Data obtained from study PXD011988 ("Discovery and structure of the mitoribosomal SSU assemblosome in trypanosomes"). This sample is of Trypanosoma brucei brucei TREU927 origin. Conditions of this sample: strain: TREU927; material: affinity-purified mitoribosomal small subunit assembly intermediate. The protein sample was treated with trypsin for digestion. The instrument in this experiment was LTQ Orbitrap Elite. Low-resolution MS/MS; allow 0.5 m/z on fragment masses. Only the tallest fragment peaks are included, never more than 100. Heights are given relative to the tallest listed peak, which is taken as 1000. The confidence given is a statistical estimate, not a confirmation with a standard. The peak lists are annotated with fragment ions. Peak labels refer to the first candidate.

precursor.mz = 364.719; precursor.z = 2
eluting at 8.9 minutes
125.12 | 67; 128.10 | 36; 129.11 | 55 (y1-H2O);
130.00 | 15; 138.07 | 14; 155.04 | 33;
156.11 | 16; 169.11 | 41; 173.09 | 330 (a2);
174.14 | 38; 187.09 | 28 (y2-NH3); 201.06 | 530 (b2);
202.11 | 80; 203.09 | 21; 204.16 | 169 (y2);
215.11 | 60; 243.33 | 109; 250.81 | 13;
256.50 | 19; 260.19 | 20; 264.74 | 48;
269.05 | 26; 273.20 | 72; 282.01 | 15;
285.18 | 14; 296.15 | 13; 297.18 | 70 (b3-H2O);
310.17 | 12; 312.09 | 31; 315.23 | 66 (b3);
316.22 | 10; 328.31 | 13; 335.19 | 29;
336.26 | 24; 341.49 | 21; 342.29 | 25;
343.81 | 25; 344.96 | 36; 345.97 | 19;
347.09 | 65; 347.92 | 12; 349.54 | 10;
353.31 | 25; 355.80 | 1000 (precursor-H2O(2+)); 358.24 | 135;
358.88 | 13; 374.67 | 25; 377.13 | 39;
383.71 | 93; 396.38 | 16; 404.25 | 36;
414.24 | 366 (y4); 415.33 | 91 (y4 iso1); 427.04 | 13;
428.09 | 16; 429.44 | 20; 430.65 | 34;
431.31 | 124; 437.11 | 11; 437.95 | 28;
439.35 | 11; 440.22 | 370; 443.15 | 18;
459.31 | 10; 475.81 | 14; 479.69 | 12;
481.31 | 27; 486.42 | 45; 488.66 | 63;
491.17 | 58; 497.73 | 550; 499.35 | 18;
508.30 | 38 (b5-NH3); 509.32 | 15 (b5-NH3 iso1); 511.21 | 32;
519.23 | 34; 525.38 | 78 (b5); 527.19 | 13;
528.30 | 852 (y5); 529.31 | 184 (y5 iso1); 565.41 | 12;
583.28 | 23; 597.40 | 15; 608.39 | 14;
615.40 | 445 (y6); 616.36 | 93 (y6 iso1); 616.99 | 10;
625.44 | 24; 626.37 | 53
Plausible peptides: {"LSNPIGK": 0.85, "none of these": 0.15}
Modifications: none | Monoisotopic mass: 727.4228 Da | Matched intensity: 58% | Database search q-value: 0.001 | Source protein: 50S ribosomal protein L2, putative (Tb05.27M3.500, Q57Z57) | Residues: 47-53 | Precursor neutral mass: 727.423 Da | Residues whose order the peaks leave open: P4-I5, G6-K7